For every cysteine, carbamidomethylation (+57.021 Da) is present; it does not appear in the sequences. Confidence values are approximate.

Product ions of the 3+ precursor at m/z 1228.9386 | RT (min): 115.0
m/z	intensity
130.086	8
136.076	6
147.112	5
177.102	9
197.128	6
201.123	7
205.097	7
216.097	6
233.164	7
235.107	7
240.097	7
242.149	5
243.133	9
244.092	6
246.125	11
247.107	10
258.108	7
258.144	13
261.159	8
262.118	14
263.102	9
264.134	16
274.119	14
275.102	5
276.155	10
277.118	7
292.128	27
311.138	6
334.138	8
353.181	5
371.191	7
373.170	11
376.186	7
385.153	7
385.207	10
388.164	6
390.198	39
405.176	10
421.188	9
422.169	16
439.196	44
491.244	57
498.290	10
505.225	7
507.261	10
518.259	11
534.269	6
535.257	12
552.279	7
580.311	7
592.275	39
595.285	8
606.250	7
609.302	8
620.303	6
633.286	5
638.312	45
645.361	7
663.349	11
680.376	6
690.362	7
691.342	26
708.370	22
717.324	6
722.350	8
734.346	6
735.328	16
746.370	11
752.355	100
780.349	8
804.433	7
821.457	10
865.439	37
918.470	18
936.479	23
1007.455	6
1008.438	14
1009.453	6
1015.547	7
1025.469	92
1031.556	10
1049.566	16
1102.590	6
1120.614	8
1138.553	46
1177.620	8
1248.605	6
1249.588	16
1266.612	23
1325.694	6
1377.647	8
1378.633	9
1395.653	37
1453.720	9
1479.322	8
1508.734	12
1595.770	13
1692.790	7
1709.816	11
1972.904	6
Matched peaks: 147.112: y1, 276.155: y2, 390.198: y3, 491.244: y4, 246.125: y4(2+), 638.312: y5, 752.355: y6, 865.439: y7, 1025.469: y8, 1138.553: y9, 1266.612: y10, 1395.653: y11, 1508.734: y12, 1595.770: y13, 1709.816: y14, 292.128: b2, 439.196: b3, 552.279: b4, 609.302: b5, 708.370: b6, 821.457: b7, 936.479: b8, 1049.566: b9, 1177.620: b11, 1453.720: b13, 130.086: y1-NH3, 258.144: y2-H2O, 373.170: y3-NH3, 620.303: y5-H2O, 734.346: y6-H2O, 735.328: y6-NH3, 1007.455: y8-H2O, 1008.438: y8-NH3, 1248.605: y10-H2O, 1249.588: y10-NH3, 1377.647: y11-H2O, 1378.633: y11-NH3, 1692.790: y14-NH3, 274.119: b2-H2O, 275.102: b2-NH3, 421.188: b3-H2O, 422.169: b3-NH3, 534.269: b4-H2O, 535.257: b4-NH3, 592.275: b5-NH3, 690.362: b6-H2O, 691.342: b6-NH3, 804.433: b7-NH3, 918.470: b8-H2O, 1031.556: b9-H2O, 1102.590: b10-H2O, 264.134: a2, 680.376: a6, 177.102: internal-GF-CO, 201.123: internal-SL, 205.097: internal-GF, 216.097: internal-TN, 233.164: internal-FI-CO, 235.107: internal-FD-CO, 240.097: internal-EQ-H2O, 242.149: internal-QL, 243.133: internal-EI, 244.092: internal-NE, 258.108: internal-EQ, 261.159: internal-FI, 262.118: internal-FN, 263.102: internal-FD, 277.118: internal-FE, 311.138: internal-YF, 334.138: internal-GFE, 353.181: internal-LEQ-H2O, 371.191: internal-LEQ, 376.186: internal-IFD, 385.207: internal-GVLD, 388.164: internal-CIN, 405.176: internal-AGFE, 505.225: internal-EIFD, 136.076: Y immonium
Putative IDs:
1. QYFIGVLDIAGFEIFDFNSLEQLCINFTNEK: very strong
Precursor mass error: +2.2 ppm
Backbone bonds with an ion: 24 of 30
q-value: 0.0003
Precursor neutral mass: 3683.794 Da

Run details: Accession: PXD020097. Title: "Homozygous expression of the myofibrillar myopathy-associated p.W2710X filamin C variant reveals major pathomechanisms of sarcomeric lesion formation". The specimen is from Mus musculus. Sample details: material: soleus muscle fiber sarcoplasm, laser-microdissected; extract: tryptic digest. Proteins were cut into peptides with trypsin. These spectra were measured on Q Exactive.